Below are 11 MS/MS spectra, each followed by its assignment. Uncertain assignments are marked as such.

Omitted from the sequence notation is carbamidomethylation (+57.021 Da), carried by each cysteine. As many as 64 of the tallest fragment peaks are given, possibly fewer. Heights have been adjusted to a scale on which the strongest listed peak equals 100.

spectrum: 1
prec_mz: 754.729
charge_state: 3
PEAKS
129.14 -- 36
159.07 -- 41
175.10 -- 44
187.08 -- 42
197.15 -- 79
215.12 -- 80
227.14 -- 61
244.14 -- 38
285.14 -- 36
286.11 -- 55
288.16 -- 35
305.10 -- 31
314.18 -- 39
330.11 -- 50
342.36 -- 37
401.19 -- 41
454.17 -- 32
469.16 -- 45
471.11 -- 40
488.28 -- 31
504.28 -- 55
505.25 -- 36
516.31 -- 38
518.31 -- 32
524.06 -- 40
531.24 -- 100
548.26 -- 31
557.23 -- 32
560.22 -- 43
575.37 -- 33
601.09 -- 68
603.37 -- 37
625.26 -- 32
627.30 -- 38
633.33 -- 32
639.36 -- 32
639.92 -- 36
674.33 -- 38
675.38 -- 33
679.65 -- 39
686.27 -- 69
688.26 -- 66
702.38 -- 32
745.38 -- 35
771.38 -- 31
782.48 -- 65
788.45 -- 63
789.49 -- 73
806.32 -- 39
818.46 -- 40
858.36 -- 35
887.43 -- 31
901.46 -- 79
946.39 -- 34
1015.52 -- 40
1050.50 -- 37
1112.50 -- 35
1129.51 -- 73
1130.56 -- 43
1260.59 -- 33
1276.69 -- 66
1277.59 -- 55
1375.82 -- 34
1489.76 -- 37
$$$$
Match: EIEDSSLLVFNNINAVSNRK
Chance of being right: 0.99
PTMs: none
Calculated mass: 2261.1652 Da
Ions assigned: [(215.12, "a2"), (285.14, "y2-18"), (469.16, "b4-18"), (504.28, "y4"), (603.37, "y5"), (674.33, "y6"), (688.26, "y12^2+"), (745.38, "y13^2+"), (788.45, "y7"), (887.43, "b8"), (901.46, "y8"), (946.39, "y17^2+"), (1015.52, "y9"), (1129.51, "y10"), (1130.56, "y10 M+1"), (1276.69, "y11"), (1277.59, "y11 M+1"), (1375.82, "y12")]

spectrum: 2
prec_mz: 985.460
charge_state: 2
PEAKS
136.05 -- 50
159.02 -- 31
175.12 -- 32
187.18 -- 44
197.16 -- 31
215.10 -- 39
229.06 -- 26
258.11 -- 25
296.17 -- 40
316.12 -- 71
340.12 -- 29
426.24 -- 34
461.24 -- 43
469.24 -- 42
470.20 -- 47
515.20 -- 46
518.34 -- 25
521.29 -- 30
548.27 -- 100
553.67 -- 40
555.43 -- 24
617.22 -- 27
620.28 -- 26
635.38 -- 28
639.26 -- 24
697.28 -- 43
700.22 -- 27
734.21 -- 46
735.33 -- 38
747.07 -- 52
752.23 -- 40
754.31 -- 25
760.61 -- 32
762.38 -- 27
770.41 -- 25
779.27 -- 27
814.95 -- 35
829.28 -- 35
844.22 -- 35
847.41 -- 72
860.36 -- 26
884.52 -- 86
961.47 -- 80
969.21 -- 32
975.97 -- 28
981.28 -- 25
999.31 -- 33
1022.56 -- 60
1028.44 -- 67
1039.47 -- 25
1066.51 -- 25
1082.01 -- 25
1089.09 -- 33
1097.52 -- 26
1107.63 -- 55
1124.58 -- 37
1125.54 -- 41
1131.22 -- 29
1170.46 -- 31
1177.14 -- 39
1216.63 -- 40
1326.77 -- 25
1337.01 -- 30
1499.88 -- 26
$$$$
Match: ITVDSSENYNLWSNAEK
Chance of being right: 0.99
PTMs: none
Calculated mass: 1968.9065 Da
Ions assigned: [(136.05, "Imm-Y"), (159.02, "Imm-W"), (187.18, "a2"), (197.16, "b2-18"), (215.10, "b2"), (258.11, "y2-18"), (296.17, "b3-18"), (461.24, "y4"), (548.27, "y5"), (620.28, "y10^2+"), (734.21, "y6"), (762.38, "y13-18^2+"), (847.41, "y7"), (961.47, "y8"), (1124.58, "y9")]

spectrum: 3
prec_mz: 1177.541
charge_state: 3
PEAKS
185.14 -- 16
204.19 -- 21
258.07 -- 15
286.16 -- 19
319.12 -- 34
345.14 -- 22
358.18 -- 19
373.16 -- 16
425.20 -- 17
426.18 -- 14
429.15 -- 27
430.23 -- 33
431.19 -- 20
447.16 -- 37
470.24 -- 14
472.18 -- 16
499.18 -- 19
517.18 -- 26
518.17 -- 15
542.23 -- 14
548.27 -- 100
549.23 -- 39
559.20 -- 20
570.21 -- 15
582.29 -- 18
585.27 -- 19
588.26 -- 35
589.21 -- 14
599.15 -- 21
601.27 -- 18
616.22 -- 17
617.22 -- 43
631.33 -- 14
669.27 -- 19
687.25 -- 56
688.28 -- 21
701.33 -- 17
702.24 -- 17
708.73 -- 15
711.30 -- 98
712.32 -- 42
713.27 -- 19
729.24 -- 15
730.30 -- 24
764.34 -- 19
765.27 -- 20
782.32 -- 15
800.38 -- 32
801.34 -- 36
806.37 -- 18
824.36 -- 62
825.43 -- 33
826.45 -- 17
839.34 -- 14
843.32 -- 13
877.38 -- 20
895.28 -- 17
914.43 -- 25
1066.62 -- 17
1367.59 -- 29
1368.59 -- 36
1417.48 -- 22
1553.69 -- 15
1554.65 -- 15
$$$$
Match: AVDADSGAIGGSASQEFMVLADAGEDEILYTQDGK
Chance of being right: 0.90
PTMs: none
Calculated mass: 3529.6043 Da
Ions assigned: [(204.19, "y2"), (258.07, "a3"), (286.16, "b3"), (319.12, "y3"), (429.15, "y4-18 or b10^2+"), (447.16, "y4"), (472.18, "b5"), (548.27, "y5"), (549.23, "y5 M+1"), (559.20, "b6"), (588.26, "a7"), (616.22, "b7"), (669.27, "b8-18"), (687.25, "b8"), (688.28, "b8 M+1"), (711.30, "y6"), (712.32, "y6 M+1"), (782.32, "b9-18 or b17^2+"), (800.38, "b9"), (806.37, "y7-18"), (824.36, "y7"), (825.43, "y7 M+1"), (914.43, "b11"), (1066.62, "y9"), (1367.59, "y12"), (1553.69, "y14"), (1554.65, "y14 M+1")]

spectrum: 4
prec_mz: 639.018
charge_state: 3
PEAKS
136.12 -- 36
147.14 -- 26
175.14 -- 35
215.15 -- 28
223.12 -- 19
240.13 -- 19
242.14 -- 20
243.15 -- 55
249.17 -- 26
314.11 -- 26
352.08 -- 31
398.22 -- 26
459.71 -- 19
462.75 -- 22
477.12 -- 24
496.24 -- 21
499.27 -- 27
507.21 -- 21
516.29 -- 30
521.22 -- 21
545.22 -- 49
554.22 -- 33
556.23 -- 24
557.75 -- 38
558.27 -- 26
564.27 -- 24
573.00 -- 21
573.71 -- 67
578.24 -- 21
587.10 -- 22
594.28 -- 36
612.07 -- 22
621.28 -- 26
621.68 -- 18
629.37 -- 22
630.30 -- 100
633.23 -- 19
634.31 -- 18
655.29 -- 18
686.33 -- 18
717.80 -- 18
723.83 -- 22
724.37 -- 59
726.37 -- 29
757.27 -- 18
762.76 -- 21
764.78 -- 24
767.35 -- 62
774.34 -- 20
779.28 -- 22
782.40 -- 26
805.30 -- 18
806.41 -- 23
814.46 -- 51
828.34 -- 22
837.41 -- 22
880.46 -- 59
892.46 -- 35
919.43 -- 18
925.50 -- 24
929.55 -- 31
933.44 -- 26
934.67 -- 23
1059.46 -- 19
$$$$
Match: IELLHTEHQGQIQQLK
Chance of being right: 0.99
PTMs: none
Calculated mass: 1914.0323 Da
Ions assigned: [(147.14, "y1"), (215.15, "a2"), (242.14, "y2-18"), (243.15, "b2"), (499.27, "y4-17"), (516.29, "y4"), (629.37, "y5"), (633.23, "p-18^3+"), (655.29, "y11^2+"), (724.37, "y12^2+"), (757.27, "y6"), (764.78, "b13^2+"), (814.46, "y7"), (837.41, "y14^2+")]

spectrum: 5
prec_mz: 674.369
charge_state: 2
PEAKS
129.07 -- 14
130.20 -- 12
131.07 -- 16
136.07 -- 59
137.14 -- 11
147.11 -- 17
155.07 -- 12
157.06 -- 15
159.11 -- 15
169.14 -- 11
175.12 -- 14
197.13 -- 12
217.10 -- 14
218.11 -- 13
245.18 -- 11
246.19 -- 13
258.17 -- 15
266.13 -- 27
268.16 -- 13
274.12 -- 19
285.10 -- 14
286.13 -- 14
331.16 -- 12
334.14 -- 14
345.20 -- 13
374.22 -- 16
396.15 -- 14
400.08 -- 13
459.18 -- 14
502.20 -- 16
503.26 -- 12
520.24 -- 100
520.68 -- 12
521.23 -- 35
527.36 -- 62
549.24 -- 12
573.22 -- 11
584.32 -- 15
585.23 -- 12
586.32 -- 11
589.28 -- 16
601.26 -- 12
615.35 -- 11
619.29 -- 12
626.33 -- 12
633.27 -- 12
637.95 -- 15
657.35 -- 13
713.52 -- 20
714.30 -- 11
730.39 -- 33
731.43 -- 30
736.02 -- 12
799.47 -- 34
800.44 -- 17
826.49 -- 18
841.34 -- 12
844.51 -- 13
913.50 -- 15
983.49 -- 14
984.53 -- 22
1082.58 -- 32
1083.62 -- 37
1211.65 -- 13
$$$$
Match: LGYAVNPLPFEK
Chance of being right: 0.99
PTMs: none
Calculated mass: 1346.7234 Da
Ions assigned: [(129.07, "y1-18"), (136.07, "Imm-Y"), (147.11, "y1"), (258.17, "y2-18"), (334.14, "b3"), (502.20, "y4-18"), (520.24, "y4"), (589.28, "y10^2+"), (601.26, "b6-17"), (615.35, "y5-18"), (633.27, "y5"), (730.39, "y6"), (844.51, "y7")]

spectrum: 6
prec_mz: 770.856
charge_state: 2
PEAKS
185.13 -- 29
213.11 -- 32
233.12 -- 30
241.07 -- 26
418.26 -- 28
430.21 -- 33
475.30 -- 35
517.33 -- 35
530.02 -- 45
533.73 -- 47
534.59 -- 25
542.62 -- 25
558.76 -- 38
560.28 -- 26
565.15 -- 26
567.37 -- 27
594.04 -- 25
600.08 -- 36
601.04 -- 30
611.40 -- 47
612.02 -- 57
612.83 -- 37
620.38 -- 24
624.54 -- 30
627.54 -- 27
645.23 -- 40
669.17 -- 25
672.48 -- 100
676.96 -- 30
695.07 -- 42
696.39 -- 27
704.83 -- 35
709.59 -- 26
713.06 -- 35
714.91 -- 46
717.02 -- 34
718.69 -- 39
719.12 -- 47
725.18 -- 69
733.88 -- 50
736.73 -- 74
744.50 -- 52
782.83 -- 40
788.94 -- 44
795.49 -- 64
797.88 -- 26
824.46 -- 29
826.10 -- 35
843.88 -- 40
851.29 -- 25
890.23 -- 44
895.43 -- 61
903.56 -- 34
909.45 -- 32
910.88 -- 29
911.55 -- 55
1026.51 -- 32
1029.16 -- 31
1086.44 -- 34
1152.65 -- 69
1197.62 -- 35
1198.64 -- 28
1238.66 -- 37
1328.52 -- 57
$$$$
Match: LVMGNDSQEQTYR
Chance of being right: 0.90
PTMs: none
Calculated mass: 1539.6988 Da
Ions assigned: [(185.13, "a2"), (213.11, "b2"), (567.37, "y4"), (696.39, "y5"), (824.46, "y6"), (911.55, "y7"), (1026.51, "y8"), (1197.62, "y10"), (1198.64, "y10 M+1"), (1328.52, "y11")]

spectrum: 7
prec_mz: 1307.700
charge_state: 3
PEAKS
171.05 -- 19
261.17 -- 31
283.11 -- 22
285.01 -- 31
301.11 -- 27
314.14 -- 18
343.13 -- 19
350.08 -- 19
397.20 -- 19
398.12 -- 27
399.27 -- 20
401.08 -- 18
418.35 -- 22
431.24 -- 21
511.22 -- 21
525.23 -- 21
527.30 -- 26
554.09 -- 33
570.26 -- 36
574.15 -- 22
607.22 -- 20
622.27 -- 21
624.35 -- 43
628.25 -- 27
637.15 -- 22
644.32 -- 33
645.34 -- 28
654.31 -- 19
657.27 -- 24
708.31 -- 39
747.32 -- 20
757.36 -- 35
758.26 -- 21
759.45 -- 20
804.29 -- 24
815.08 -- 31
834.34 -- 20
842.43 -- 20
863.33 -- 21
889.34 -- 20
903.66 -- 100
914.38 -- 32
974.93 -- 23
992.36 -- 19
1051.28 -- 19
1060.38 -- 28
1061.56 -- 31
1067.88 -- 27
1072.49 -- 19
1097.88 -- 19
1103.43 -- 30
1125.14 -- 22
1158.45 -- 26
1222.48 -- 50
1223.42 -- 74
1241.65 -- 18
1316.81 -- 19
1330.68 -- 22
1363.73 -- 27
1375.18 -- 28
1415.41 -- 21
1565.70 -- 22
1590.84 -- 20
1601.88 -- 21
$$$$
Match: TLVLNVGYSKPVEMPAPEGINIAVENNTNVIVNGINK
Chance of being right: 0.60
Not ruled out: none of these, 0.40
Ions assigned: [(261.17, "y2"), (314.14, "b3"), (431.24, "y4"), (527.30, "y5-18"), (622.27, "b6-18"), (644.32, "y6"), (757.36, "y7"), (758.26, "y7 M+1"), (815.08, "b15^2+"), (842.43, "b8-18"), (992.36, "b19^2+ or y28^3+"), (1316.81, "y25-18^2+"), (1375.18, "y26^2+")]

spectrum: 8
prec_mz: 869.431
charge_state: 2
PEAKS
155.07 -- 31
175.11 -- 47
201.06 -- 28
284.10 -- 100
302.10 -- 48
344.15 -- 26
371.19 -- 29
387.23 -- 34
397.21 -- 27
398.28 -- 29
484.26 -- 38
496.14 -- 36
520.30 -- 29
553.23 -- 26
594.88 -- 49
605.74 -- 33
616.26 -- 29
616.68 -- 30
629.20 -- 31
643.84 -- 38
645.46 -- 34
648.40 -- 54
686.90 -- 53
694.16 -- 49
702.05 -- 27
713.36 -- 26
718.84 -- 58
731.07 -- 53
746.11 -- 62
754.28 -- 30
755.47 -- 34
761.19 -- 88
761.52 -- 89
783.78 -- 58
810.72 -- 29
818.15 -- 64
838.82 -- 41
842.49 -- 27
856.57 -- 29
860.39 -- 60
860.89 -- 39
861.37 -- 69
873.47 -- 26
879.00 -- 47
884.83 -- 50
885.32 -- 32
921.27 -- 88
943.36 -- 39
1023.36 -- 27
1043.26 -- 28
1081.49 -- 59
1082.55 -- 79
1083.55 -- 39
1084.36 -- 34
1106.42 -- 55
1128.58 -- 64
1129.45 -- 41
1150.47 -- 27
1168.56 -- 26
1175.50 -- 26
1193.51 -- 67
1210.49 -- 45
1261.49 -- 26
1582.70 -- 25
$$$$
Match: ATEIISYWQEEGRR
Chance of being right: 0.90
PTMs: none
Calculated mass: 1736.8482 Da
Ions assigned: [(155.07, "b2-18"), (175.11, "y1"), (284.10, "b3-18"), (302.10, "b3"), (371.19, "y3-17"), (397.21, "b4-18"), (553.23, "y8-18^2+"), (605.74, "y9^2+"), (718.84, "y11^2+"), (860.39, "p-18^2+"), (1210.49, "y9")]

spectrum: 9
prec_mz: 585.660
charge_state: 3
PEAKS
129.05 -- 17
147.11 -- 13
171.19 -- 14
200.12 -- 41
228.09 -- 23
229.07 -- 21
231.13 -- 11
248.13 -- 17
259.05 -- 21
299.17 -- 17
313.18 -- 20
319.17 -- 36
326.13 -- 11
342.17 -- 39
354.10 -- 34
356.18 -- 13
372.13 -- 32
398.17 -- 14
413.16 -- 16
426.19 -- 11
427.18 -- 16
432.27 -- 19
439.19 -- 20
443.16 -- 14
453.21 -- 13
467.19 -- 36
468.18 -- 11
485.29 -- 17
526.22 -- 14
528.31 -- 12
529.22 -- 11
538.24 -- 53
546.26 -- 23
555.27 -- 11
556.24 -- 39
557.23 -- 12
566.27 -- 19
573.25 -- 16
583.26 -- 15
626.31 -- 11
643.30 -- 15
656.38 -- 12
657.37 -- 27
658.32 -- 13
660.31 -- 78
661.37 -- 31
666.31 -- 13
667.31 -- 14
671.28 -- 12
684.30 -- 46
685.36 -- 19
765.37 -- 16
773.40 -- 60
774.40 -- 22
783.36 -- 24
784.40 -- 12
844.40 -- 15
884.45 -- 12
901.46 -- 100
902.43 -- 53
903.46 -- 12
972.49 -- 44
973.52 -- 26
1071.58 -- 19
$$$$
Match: EELLAQVAGAINNIATK
Chance of being right: 0.99
PTMs: none
Calculated mass: 1753.9574 Da
Ions assigned: [(129.05, "y1-18"), (147.11, "y1"), (231.13, "y2-17 or a2"), (248.13, "y2"), (259.05, "b2"), (319.17, "y3"), (354.10, "b3-18"), (372.13, "b3"), (432.27, "y4"), (467.19, "b4-18"), (468.18, "b4-18 M+1"), (485.29, "b4"), (538.24, "b5-18"), (546.26, "y5"), (556.24, "b5"), (557.23, "b5 M+1"), (643.30, "y6-17"), (660.31, "y6"), (661.37, "y6 M+1"), (666.31, "b6-18"), (667.31, "b6-17"), (684.30, "b6"), (685.36, "b6 M+1"), (765.37, "b7-18"), (773.40, "y7"), (774.40, "y7 M+1"), (783.36, "b7"), (784.40, "b7 M+1"), (844.40, "y8"), (884.45, "y9-17"), (901.46, "y9"), (902.43, "y9 M+1"), (972.49, "y10"), (973.52, "y10 M+1"), (1071.58, "y11")]

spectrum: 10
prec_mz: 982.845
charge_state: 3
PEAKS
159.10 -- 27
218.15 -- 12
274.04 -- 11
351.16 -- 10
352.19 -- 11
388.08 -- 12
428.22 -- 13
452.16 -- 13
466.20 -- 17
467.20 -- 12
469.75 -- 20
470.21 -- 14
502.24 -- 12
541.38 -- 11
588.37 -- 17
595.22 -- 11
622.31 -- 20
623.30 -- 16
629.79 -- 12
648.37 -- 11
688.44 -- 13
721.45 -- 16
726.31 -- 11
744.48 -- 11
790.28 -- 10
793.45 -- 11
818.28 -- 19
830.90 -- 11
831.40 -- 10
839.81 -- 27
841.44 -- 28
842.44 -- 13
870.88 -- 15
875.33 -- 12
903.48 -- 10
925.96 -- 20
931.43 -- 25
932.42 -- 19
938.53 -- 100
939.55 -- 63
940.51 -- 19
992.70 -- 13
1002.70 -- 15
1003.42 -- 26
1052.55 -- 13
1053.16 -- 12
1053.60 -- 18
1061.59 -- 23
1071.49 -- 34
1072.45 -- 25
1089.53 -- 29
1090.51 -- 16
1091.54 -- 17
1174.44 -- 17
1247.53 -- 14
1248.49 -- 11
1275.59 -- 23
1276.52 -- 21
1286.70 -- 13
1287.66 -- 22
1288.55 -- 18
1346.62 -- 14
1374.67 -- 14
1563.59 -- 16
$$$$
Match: RGDVTSAMLASWVSQASFNPPGVTVAVAK
Chance of being right: 0.99
PTMs: none
Calculated mass: 2945.5069 Da
Ions assigned: [(159.10, "Imm-W"), (218.15, "y2"), (388.08, "y4"), (428.22, "b4"), (466.20, "b9^2+"), (469.75, "y10^2+"), (502.24, "b10^2+"), (588.37, "y6"), (744.48, "y8"), (818.28, "b8"), (830.90, "b16^2+"), (841.44, "y9"), (842.44, "y9 M+1"), (903.48, "a9"), (931.43, "b9"), (938.53, "y10"), (939.55, "y10 M+1"), (1052.55, "y11"), (1053.60, "b20^2+"), (1071.49, "b11-18"), (1089.53, "b11"), (1090.51, "b11 M+1"), (1275.59, "b12"), (1276.52, "b12 M+1"), (1286.70, "y13"), (1346.62, "a13"), (1374.67, "b13")]

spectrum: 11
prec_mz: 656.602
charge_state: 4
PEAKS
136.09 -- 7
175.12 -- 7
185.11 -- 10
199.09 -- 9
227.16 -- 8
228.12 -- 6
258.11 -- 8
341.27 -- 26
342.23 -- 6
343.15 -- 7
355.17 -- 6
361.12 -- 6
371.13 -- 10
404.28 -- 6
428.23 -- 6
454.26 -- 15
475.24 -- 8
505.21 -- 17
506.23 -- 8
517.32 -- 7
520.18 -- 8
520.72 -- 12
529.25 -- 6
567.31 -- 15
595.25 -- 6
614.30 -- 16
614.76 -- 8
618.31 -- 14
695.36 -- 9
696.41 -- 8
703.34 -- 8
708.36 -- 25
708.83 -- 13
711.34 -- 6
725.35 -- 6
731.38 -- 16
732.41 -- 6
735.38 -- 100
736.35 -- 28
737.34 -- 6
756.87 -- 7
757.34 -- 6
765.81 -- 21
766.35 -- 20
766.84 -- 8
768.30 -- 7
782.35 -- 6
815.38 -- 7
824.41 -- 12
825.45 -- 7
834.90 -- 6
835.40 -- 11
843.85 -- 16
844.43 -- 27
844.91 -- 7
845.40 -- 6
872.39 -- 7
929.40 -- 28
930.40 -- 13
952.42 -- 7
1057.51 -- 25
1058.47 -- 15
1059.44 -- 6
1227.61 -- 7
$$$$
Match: LVQILQEIGVDTSGIQGHPYAQTR
Chance of being right: 0.99
PTMs: none
Calculated mass: 2622.3766 Da
Ions assigned: [(136.09, "Imm-Y"), (175.12, "y1"), (185.11, "a2"), (258.11, "y2-18"), (341.27, "b3"), (404.28, "y3"), (454.26, "b4"), (475.24, "y4"), (529.25, "y9^2+"), (567.31, "b5"), (614.30, "y11^2+"), (695.36, "b6"), (708.36, "y13^2+"), (735.38, "y6"), (736.35, "y6 M+1"), (756.87, "y14-18^2+"), (765.81, "y14^2+"), (815.38, "y15^2+"), (824.41, "b7"), (825.45, "b7 M+1"), (834.90, "y16-18^2+"), (843.85, "y16^2+"), (872.39, "y7"), (929.40, "y8"), (930.40, "y8 M+1"), (1057.51, "y9"), (1058.47, "y9 M+1"), (1227.61, "y11")]

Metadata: Sample source (organism): Trichodesmium erythraeum IMS101. Experimental condition: strain: IMS101. Protease for the digest: trypsin. Analysis was carried out on Orbitrap Fusion. MS2 resolution: low (0.5 m/z tolerance).